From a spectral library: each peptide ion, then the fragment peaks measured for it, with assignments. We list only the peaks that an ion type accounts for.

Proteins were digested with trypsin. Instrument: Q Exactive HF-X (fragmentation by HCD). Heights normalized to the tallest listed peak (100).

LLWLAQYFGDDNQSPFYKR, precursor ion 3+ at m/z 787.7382
101.073 = 8% (Q immonium)
120.082 = 33% (F immonium)
136.077 = 20% (Y immonium)
159.094 = 100% (W immonium)
175.121 = 18% (y1)
199.183 = 63% (a2)
200.105 = 18% (int. AQ)
227.178 = 35% (b2)
243.112 = 6% (int. NQ)
272.179 = 38% (int. LW-CO)
300.175 = 29% (int. LW)
303.217 = 9% (y2)
313.190 = 8% (int. LAQ)
363.172 = 9% (int. AQY)
371.212 = 9% (int. WLA)
413.260 = 35% (b3)
484.300 = 6% (int. LWLA)
526.346 = 7% (b4)
663.817 = 12% (y11(2+))
710.408 = 24% (y5)
737.350 = 19% (y12(2+))
797.445 = 15% (y6)
818.883 = 28% (y13(2+))
873.914 = 9% (y14-H2O(2+))
874.405 = 24% (y14-NH3(2+))
882.911 = 16% (y14(2+))
909.919 = 6% (y15-NH3(2+))
918.430 = 51% (y15(2+))
925.498 = 5% (y7)
974.974 = 23% (y16(2+))
1039.554 = 12% (y8)
1068.015 = 25% (y17(2+))
1154.578 = 7% (y9)
1326.623 = 19% (y11)
1473.701 = 12% (y12)
1636.762 = 7% (y13)
Probability correct: 99%

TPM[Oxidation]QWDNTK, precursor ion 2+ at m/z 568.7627
104.055 = 10% (M immonium)
129.104 = 53% (y1-H2O)
130.088 = 16% (y1-NH3)
147.115 = 26% (y1)
171.115 = 27% (a2)
181.099 = 8% (b2-H2O)
199.110 = 15% (b2)
248.164 = 13% (y2)
362.208 = 21% (y3)
437.713 = 10% (y7-CH4SO(2+))
469.710 = 9% (y7(2+))
474.206 = 7% (b4)
477.238 = 19% (y4)
486.239 = 45% (y8-CH4SO(2+))
509.233 = 7% (y8-H2O(2+))
509.725 = 9% (y8-NH3(2+))
518.239 = 100% (y8(2+))
536.764 = 37% (p-CH4SO(2+))
663.318 = 32% (y5)
674.268 = 5% (int. PM[Oxidation]QWD)
773.369 = 5% (y6-H2O)
774.354 = 15% (y6-NH3)
791.380 = 25% (y6)
874.417 = 23% (y7-CH4SO)
938.420 = 23% (y7)
Probability correct: 99%

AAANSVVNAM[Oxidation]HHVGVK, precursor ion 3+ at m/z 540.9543
110.073 = 92% (H immonium)
115.088 = 98% (a2)
129.104 = 74% (y1-H2O)
143.083 = 100% (b2)
147.115 = 56% (y1)
214.121 = 21% (b3)
285.193 = 21% (y3-H2O)
286.180 = 52% (y3-NH3)
303.208 = 31% (y3)
311.139 = 34% (b4-NH3)
554.297 = 46% (y10(2+))
603.832 = 24% (y11(2+))
647.346 = 48% (y12(2+))
704.367 = 32% (y13(2+))
739.888 = 39% (y14(2+))
781.393 = 62% (b9-NH3)
1008.515 = 21% (y9)
Probability correct: 99%

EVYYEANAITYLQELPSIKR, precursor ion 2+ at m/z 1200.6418
136.077 = 45% (Y immonium)
175.121 = 30% (y1)
201.126 = 11% (a2)
229.121 = 26% (b2)
293.117 = 14% (int. YE)
299.143 = 11% (int. YY-CO)
303.217 = 14% (y2)
327.137 = 11% (int. YY)
364.154 = 10% (int. YEA)
374.175 = 14% (b3-H2O)
392.186 = 33% (b3)
456.182 = 16% (int. YYE)
503.336 = 5% (y4)
537.239 = 8% (b4-H2O)
555.251 = 11% (b4)
600.390 = 100% (y5)
666.286 = 8% (b5-H2O)
684.296 = 14% (b5)
713.475 = 30% (y6)
727.336 = 4% (a6)
737.320 = 6% (b6-H2O)
755.333 = 13% (b6)
842.521 = 22% (y7)
852.352 = 5% (b7-NH3)
858.999 = 5% (y15(2+))
859.504 = 7% (y15(2+)+i)
869.381 = 7% (b7)
922.406 = 15% (b8-H2O)
923.383 = 15% (b8-NH3)
940.414 = 32% (b8)
970.580 = 36% (y8)
1005.046 = 9% (y17(2+))
1036.476 = 6% (b9-NH3)
1053.504 = 11% (b9)
1083.664 = 34% (y9)
1086.585 = 10% (y18(2+))
1087.084 = 17% (y18(2+)+i)
1154.553 = 6% (b10)
1192.135 = 28% (p-NH3(2+))
1246.732 = 29% (y10)
1347.779 = 76% (y11)
1460.866 = 38% (y12)
1531.907 = 19% (y13)
1645.943 = 17% (y14)
1716.988 = 15% (y15)
1846.044 = 6% (y16)
Probability correct: 99%